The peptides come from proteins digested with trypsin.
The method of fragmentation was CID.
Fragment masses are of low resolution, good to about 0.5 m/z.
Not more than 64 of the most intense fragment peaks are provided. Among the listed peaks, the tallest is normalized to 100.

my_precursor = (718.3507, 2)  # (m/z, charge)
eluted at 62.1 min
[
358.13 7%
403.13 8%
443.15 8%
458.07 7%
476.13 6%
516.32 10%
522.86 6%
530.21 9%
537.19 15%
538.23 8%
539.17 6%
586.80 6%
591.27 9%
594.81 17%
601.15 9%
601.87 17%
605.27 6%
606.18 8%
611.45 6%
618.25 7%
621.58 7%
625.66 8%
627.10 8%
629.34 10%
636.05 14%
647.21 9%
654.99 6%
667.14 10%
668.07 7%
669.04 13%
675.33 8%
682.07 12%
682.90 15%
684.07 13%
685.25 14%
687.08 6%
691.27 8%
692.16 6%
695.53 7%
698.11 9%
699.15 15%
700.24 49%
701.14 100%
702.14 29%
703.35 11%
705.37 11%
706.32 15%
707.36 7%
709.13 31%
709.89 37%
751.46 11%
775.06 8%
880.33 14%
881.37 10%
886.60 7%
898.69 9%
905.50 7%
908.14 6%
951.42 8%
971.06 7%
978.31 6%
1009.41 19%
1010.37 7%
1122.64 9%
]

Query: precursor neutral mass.
Subtract 1.00728 from the m/z and multiply the result by 2: 1434.687 Da.

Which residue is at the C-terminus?
That is arginine (R).

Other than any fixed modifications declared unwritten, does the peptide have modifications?
Yes. What should be reported: carbamidomethylation on C7.

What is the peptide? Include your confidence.
ISLLEEC[+57.0215]GMLDR
P(correct): 99%

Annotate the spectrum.
ion	m/z
y3	403.13
y4-H2O	516.32
y5	591.27
y10++	618.25
b6	685.25
parent-H2O++	709.13
y6	751.46
y7	880.33
y7 13C	881.37
y8	1009.41
y8 13C	1010.37
y9	1122.64